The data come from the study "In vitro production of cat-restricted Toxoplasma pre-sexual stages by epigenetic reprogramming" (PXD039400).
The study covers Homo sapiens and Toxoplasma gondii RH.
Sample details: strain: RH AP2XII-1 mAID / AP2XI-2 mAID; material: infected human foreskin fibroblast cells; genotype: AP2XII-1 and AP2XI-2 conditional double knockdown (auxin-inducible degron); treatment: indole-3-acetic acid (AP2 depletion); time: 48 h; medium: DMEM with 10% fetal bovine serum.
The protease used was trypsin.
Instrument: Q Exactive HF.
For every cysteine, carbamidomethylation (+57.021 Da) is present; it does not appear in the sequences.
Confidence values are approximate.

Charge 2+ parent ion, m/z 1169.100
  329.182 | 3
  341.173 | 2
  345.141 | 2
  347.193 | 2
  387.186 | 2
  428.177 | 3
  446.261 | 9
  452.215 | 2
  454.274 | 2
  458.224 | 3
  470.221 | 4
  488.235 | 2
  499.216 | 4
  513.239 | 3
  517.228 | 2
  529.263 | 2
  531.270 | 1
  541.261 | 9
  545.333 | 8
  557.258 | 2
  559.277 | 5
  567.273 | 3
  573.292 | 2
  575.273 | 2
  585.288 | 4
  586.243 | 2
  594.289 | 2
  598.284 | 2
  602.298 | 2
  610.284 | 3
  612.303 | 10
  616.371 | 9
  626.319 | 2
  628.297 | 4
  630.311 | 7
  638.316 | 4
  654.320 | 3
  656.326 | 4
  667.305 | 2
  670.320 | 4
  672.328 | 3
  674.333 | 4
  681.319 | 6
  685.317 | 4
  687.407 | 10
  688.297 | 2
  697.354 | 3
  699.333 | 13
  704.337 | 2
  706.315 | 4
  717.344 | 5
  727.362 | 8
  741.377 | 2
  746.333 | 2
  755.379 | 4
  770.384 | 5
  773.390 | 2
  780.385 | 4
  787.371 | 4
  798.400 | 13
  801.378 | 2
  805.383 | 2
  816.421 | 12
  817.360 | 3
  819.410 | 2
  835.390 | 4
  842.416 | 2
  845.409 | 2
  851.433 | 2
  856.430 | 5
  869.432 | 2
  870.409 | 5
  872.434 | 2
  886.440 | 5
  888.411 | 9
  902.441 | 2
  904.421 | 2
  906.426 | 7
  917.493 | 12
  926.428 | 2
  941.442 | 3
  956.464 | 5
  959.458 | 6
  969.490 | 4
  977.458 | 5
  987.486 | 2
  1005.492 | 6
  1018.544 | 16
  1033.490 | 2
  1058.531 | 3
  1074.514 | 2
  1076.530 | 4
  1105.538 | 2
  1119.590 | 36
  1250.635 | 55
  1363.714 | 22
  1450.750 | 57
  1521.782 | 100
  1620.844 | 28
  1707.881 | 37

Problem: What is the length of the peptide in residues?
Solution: It has 24 residues.

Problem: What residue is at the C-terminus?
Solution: Lysine, K.

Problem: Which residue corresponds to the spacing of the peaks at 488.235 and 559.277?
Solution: gap=71.042; residue=alanine (A); residue mass=71.037

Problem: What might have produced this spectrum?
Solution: TALSDAASVASLMTTTEAAVVEAK [very high]

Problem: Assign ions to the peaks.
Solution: y3-H2O = 329.182; SDAA internal = 345.141; y3 = 347.193; ALSD internal = 387.186; y4 = 446.261; b5-H2O = 470.221; b5 = 488.235; b6-H2O = 541.261; y5 = 545.333; b6 = 559.277; b7-H2O = 612.303; y6 = 616.371; b7 = 630.311; y7 = 687.407; b8-H2O = 699.333; b8 = 717.344; b9-H2O = 798.400; b9 = 816.421; b10-H2O = 869.432; y9 = 917.493; b11-H2O = 956.464; y10 = 1018.544; y11 = 1119.590; y12 = 1250.635; y13 = 1363.714; y14 = 1450.750; y15 = 1521.782; y16 = 1620.844; y17 = 1707.881

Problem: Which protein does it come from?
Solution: Heat shock protein 60 (BN1205_004250, B9PPQ1, Toxoplasma gondii), residues 527 to 550.